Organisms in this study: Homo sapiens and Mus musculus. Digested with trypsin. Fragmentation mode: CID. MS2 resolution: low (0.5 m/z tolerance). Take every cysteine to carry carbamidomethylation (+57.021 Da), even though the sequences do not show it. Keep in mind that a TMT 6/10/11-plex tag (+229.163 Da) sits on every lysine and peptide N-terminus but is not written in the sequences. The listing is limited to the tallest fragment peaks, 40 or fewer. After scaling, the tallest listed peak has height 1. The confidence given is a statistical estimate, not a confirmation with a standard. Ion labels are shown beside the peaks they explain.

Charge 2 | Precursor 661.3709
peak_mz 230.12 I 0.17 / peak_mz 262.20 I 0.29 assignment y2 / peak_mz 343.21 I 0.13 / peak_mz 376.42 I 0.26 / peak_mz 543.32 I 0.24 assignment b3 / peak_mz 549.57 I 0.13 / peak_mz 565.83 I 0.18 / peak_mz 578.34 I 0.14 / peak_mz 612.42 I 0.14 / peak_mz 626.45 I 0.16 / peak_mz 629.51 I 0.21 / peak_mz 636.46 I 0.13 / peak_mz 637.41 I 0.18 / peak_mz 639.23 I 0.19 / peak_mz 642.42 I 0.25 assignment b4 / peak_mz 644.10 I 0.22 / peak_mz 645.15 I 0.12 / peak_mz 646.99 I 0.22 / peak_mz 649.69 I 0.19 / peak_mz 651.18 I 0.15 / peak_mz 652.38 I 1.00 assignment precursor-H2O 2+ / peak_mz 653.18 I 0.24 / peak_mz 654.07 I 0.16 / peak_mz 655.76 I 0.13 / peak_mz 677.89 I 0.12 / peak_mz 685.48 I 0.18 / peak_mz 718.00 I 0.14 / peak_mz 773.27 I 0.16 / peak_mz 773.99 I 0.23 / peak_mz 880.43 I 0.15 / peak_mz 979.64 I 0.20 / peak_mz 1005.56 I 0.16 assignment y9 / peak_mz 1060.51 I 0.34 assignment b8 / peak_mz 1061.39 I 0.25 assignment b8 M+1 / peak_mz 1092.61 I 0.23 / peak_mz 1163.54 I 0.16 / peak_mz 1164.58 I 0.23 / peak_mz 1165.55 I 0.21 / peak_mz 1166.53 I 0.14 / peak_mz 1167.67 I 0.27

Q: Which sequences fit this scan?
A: SLLVMTGESR - 0.95

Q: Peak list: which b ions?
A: b3, b4 and b8.

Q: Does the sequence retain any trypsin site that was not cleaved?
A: No missed sites.

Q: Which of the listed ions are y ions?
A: y2 and y9.

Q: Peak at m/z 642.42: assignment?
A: The peak at m/z 642.42 comes from b4, that is, the first 4 residues (SLLV), charge 1+.